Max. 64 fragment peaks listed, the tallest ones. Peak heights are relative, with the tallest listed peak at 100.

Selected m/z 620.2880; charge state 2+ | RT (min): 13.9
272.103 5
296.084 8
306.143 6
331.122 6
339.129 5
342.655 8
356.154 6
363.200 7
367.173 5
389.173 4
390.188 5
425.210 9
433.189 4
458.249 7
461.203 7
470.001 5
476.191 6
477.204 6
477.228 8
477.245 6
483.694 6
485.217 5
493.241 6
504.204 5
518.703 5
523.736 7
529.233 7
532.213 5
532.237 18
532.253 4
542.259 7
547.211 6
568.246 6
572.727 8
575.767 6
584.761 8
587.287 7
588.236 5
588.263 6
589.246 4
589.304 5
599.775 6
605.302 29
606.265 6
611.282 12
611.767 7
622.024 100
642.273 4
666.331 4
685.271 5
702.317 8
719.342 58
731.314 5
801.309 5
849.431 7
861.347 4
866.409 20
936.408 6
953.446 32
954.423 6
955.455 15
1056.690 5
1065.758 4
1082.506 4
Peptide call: ASQSFNQNTSR (prob. 99%)
Mods: none | Elemental formula: C49H78N18O20 | From protein: TonB-dependent maltose outer membrane transporter malA (malA, A0A0H3C8W8) | Protein positions: 656-666 | Neutral mass: 1238.561 Da | Residues the ladder does not order: S2-Q3, T9-R11
Annotation: 363.200 (y(3) +TSR), 477.245 (y(4) +N), 605.302 (y(5) +Q), 719.342 (y(6) +N), 866.409 (y(7) +F), 953.446 (y(8) +S), 477.228 (y(8)^2+), 584.761 (y(10)^2+ +SQ), 587.287 (y(5)-H2O), 588.263 (y(5)-NH3), 702.317 (y(6)-NH3), 936.408 (y(8)-NH3), 532.253 (y(9)-H2O^2+), 575.767 (y(10)-H2O^2+), 356.154 (b(4)-H2O), 504.204 (b(5)-NH3), 611.282 (precursor-H2O^2+), 611.767 (precursor-NH3^2+)

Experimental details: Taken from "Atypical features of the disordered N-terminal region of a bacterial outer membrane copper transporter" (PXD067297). The material is from Caulobacter vibrioides NA1000. Cleavage enzyme: trypsin. The peptides were measured on timsTOF Pro.